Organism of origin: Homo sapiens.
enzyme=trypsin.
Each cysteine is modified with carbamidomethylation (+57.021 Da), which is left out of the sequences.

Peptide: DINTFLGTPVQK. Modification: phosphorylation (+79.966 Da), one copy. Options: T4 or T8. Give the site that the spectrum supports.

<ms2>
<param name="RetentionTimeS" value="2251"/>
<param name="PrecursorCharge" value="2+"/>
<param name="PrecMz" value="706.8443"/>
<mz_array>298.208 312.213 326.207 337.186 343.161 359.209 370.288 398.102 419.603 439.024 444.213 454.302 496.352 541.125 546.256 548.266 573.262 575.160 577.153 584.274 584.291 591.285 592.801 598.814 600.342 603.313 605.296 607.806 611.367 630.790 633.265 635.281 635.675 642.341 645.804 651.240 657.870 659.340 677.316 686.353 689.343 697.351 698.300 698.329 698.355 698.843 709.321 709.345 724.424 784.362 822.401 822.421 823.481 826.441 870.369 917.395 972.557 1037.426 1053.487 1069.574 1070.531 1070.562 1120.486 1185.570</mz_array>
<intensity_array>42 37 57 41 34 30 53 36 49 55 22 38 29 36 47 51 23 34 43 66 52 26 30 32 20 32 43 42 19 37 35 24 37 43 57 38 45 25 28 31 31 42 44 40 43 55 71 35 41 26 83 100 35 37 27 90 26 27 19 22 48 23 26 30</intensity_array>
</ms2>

The site is T8, that is, DINTFLGT[+79.9663]PVQK. With the modification on T8 there is a fit to b5 at 591.285, y6 at 709.321 and y7 at 822.421; with it on T4 there is not.

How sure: 0.99
Matched peaks: 709.321 = y6; 822.421 = y7; 1070.531 = y9; 592.801 = y10++; 343.161 = b3; 444.213 = b4; 591.285 = b5; 635.281 = y5-NH3; 611.367 = y6-H3PO4; 724.424 = y7-H3PO4; 972.557 = y9-H3PO4; 1053.487 = y9-NH3; 584.274 = y10-NH3++; 600.342 = y11-H3PO4++; 573.262 = b5-H2O; 686.353 = b6-H2O; 1120.486 = b10-H2O; 657.870 = parent-H3PO4++; 698.329 = parent-NH3++